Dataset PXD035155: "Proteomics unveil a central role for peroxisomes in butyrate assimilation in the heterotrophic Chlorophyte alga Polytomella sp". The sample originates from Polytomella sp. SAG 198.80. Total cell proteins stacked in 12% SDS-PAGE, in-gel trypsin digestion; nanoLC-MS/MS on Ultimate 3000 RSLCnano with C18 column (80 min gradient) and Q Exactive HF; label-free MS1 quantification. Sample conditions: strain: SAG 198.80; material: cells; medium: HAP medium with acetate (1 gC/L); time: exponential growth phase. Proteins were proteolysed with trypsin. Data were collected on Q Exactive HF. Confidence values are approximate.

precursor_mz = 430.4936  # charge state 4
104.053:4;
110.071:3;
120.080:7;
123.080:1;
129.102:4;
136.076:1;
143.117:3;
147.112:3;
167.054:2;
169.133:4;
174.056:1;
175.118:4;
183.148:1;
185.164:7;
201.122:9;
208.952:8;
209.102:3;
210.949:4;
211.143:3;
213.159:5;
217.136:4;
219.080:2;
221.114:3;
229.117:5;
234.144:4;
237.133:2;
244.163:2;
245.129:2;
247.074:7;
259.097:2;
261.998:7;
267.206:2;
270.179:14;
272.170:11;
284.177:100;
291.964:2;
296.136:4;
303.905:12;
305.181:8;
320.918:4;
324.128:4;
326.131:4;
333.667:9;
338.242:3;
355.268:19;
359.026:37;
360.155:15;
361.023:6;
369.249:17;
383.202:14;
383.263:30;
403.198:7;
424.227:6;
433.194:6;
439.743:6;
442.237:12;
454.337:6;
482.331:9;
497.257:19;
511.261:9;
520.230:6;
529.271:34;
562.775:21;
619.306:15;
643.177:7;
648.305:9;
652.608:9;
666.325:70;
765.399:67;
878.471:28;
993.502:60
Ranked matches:
  LGLVVLMDIVHSHASK 98%
PTMs: none | Chemical formula: C77H131N21O21S | Theoretical neutral mass: 1717.9549 Da | Error: -5.6 ppm | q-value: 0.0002 | Measured neutral mass: 1717.945 Da | Residues the ladder does not order: L1-V4
Identified fragments: 104.05 -> Imm-M, 110.07 -> Imm-H, 129.10 -> y_1-H2O, 143.12 -> a_2, 147.11 -> y_1, 185.16 -> LV-CO internal, 201.12 -> DI-CO internal, 209.10 -> HA internal, 213.16 -> LV internal, 217.14 -> LM-CO internal, 219.08 -> MD-CO internal, 229.12 -> DI internal, 234.14 -> y_2, 237.13 -> VH internal, 245.13 -> LM internal, 247.07 -> MD internal, 270.18 -> GLV internal, 296.14 -> SHA internal, 305.18 -> y_3, 333.67 -> y_6^2+, 355.27 -> a_4, 360.16 -> LMD internal, 369.25 -> GLVV internal, 383.20 -> y_7^2+, 383.26 -> b_4, 424.23 -> y_4-H2O, 433.19 -> HSHA internal, 439.74 -> y_8^2+, 442.24 -> y_4, 454.34 -> a_5, 482.33 -> b_5, 497.26 -> y_9^2+, 511.26 -> y_5-H2O, 529.27 -> y_5, 562.78 -> y_10^2+, 666.33 -> y_6, 765.40 -> y_7, 878.47 -> y_8, 993.50 -> y_9